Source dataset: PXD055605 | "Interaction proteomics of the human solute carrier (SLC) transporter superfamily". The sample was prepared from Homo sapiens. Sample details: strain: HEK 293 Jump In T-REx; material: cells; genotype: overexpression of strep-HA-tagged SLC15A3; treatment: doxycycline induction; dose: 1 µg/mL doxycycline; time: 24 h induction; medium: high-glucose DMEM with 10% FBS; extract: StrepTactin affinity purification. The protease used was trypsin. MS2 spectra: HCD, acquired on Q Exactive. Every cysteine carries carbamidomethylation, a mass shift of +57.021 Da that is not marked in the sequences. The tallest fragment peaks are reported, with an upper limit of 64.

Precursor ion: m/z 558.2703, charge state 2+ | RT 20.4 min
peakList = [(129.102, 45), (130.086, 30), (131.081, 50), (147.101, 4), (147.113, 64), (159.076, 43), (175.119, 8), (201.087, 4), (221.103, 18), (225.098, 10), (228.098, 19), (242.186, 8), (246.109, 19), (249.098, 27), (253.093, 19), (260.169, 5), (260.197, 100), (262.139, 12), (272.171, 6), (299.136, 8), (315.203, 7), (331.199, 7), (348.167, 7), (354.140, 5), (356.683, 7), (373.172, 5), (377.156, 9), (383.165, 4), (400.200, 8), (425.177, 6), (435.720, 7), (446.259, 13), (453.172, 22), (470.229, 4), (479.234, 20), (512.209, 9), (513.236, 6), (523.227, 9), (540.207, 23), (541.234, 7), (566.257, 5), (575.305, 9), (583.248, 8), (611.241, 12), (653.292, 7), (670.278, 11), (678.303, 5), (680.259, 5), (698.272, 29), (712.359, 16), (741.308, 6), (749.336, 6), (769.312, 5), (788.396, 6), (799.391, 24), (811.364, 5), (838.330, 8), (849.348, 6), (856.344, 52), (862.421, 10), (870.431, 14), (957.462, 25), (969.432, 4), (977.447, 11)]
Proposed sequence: SASASHQ(deam)ADIK - confident
PTMs: deamidation on Q7
Calculated mass: 1114.5255 Da
Mass error: +0.5 ppm
Explained intensity: 71%
Bond coverage: 9 of 10
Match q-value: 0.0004
Matched peaks:
129.102,y1-H2O
130.086,y1-NH3
131.081,a2
147.113,y1
159.076,b2
201.087,internal Q(deam)A
225.098,internal SH
228.098,b3-H2O
242.186,y2-H2O
246.109,b3
260.197,y2
299.136,b4-H2O
348.167,y6-NH3²⁺
354.140,internal SHQ(deam)
356.683,y6²⁺
383.165,internal SASH
400.200,y7²⁺
425.177,internal ASHQ(deam)
435.720,y8²⁺
446.259,y4
453.172,internal HQ(deam)AD
470.229,y9-H2O²⁺
479.234,y9²⁺
523.227,b6-H2O
541.234,b6
575.305,y5
670.278,b7
712.359,y6
741.308,b8
799.391,y7
838.330,b9-H2O
856.344,b9
870.431,y8
957.462,y9
969.432,b10